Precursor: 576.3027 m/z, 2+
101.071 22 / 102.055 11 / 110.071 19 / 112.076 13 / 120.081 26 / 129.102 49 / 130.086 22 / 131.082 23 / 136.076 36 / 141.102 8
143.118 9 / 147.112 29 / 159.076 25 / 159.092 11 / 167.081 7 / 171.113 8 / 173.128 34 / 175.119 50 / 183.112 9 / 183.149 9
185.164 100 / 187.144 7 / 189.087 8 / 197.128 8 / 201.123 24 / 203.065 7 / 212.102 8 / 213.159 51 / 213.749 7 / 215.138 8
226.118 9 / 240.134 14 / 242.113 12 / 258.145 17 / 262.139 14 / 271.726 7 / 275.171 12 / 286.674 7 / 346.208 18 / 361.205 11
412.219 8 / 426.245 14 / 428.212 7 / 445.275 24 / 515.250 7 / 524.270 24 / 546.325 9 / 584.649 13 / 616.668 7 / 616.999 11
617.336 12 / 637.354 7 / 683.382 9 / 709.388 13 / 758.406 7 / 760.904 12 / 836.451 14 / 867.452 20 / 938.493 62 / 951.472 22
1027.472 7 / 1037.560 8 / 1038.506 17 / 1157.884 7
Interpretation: LSDAQIYVDK, high
Monoisotopic mass: 1150.5870 Da
Explained intensity: 31%
Cleavages seen: 8 of 9
Taxon: Homo sapiens
Precursor neutral mass: 1150.591 Da
Order not shown by the fragments: A4-Q5
Fragment ions:
101.071 imm Q
129.102 y1-H2O+
130.086 y1-NH3+
136.076 imm Y
147.112 y1+
173.128 a2+
183.112 b2-H2O+
201.123 b2+
262.139 y2+
361.205 y3+
428.212 internal-DAQI
515.250 b5+
524.270 y4+
637.354 y5+
836.451 y7+
951.472 y8+
1038.506 y9+
Probably co-isolated: LVASAYSIAQK, 2+, precursor 575.83. Ions: b2+ 213.159, y2+ 275.171, y3+ 346.208, y5+ 546.325, y6+ 709.388, y8+ 867.452, y9+ 938.493, y10+ 1037.560

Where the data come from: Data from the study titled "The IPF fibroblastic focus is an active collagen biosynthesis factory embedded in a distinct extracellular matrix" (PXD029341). In terms of species, the sample is from Homo sapiens. Sample conditions: material: lung tissue, laser capture microdissected; clinical group: non-fibrotic control. Proteolysis: trypsin. The measurements used Q Exactive HF as the mass spectrometer and HCD for fragmentation.